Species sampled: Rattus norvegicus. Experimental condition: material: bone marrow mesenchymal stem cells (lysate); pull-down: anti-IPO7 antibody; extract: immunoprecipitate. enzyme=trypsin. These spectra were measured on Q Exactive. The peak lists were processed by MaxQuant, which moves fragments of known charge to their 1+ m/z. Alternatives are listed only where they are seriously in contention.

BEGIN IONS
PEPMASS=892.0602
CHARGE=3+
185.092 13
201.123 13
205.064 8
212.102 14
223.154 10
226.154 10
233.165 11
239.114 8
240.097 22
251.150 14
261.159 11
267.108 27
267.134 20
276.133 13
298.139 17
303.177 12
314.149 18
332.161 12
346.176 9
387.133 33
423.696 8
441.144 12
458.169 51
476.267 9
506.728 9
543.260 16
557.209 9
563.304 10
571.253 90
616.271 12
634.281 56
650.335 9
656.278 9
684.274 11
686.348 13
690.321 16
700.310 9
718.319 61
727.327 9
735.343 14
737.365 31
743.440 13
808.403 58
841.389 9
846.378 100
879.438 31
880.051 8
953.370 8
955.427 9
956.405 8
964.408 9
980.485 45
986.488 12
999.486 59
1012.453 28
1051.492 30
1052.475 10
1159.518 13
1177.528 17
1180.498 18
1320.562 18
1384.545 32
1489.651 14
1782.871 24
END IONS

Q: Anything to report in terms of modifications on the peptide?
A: The answer is yes: carbamidomethylation on C1, oxidation on M13 and carbamidomethylation on C16.

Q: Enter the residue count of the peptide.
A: Length: 23 residues.

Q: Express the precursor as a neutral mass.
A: 2673.159 Da, which is the difference m/z − 1.00728 multiplied by 3.

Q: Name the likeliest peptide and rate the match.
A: C[Carbamidomethyl]PEALFQPSFLGM[Oxidation]ESC[Carbamidomethyl]GIHETTF
Estimated probability: 0.99
Alternative assignments: -

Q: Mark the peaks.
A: {"185.092": "int(PS)", "205.064": "int(GM[Oxidation])", "223.154": "int(IH-CO)", "233.165": "int(LF-CO)", "239.114": "int(HE-CO)", "251.150": "int(IH)", "261.159": "int(LF)", "267.108": "int(HE)", "267.134": "y2", "276.133": "int(FQ)", "298.139": "int(PEA)", "314.149": "int(PSF-H2O)", "332.161": "int(PSF)", "387.133": "b3", "458.169": "b4", "543.260": "a5", "571.253": "b5", "616.271": "y5-H2O", "634.281": "y5", "686.348": "int(PEALFQ)", "690.321": "a6", "700.310": "b6-H2O", "718.319": "b6", "846.378": "b7", "964.408": "y8", "1012.453": "b9-H2O", "1159.518": "b10-H2O", "1177.528": "b10", "1180.498": "y10", "1384.545": "y12"}

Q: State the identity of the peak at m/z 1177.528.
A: What appears at m/z 1177.528 is b10, namely the first 10 residues (CPEALFQPSF), charge 1+.

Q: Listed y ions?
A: y2, y5, y8, y10 and y12.

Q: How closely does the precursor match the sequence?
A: Calculation gives m/z 892.0589, hence an error of +1.4 ppm.